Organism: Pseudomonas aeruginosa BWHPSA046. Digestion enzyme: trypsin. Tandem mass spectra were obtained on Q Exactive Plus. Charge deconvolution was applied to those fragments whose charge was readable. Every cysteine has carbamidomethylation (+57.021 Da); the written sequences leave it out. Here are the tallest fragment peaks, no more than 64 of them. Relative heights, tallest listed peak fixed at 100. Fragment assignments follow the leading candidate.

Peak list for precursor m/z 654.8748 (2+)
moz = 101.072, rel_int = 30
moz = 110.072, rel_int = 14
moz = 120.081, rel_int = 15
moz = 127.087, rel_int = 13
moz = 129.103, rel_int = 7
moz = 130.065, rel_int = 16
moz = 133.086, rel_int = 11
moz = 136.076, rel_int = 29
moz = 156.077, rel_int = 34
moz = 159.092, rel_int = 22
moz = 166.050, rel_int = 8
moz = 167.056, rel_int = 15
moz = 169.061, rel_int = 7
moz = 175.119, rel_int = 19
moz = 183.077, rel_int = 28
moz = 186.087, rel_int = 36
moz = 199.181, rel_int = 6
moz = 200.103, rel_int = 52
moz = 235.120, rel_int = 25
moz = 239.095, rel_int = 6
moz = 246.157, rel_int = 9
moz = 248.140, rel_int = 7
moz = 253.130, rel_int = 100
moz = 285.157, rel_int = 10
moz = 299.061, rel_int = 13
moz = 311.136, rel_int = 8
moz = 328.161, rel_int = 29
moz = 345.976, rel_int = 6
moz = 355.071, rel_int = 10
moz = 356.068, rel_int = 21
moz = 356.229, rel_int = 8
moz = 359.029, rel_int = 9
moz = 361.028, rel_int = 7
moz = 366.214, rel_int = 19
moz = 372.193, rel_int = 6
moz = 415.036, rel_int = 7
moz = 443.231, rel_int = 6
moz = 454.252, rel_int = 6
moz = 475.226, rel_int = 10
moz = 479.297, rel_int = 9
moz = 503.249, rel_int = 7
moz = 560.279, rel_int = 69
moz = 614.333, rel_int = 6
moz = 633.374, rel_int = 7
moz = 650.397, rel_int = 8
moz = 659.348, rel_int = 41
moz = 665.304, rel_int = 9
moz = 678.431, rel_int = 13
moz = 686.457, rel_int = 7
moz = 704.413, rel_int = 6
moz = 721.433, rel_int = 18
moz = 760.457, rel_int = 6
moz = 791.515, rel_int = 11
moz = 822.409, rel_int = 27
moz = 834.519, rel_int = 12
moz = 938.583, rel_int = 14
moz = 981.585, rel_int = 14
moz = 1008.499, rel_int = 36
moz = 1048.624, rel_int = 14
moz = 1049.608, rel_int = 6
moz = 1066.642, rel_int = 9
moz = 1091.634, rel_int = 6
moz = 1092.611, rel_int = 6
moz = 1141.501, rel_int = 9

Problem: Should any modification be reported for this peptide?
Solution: Yes, the following: carbamylation on K7.

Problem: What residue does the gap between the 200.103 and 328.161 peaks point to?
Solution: A residue mass of 128.059, that of glutamine (Q), matches the observed gap of 128.058.

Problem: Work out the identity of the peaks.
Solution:
m/z 156.077: y1
m/z 253.130: y2
m/z 366.214: y3
m/z 479.297: y4
m/z 650.397: y5
m/z 721.433: y6
m/z 834.519: y7
m/z 981.585: y8
m/z 200.103: b2
m/z 328.161: b3
m/z 475.226: b4
m/z 659.348: b6
m/z 235.120: y2-H2O
m/z 633.374: y5-NH3
m/z 704.413: y6-NH3
m/z 1092.611: y9-NH3
m/z 183.077: b2-NH3
m/z 311.136: b3-NH3
m/z 356.229: internal LAK(carb)
m/z 101.072: immonium Q
m/z 110.072: immonium H
m/z 120.081: immonium F

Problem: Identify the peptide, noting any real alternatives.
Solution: AQQFLAK(carb)ILPH
How sure: very likely
Could also be: none

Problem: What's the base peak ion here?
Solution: The ion observed at m/z 253.130 is y2. It represents the last 2 residues (PH), charge 1+.

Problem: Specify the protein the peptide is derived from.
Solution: ATP-binding cassette domain-containing protein (glnQ_5, A0A069PZS1), residues 234 to 244; the same sequence is also encoded elsewhere (other genes: 3).

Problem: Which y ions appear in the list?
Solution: y1, y2, y3, y4, y5, y6, y7 and y8.

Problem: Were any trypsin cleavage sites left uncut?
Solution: Zero.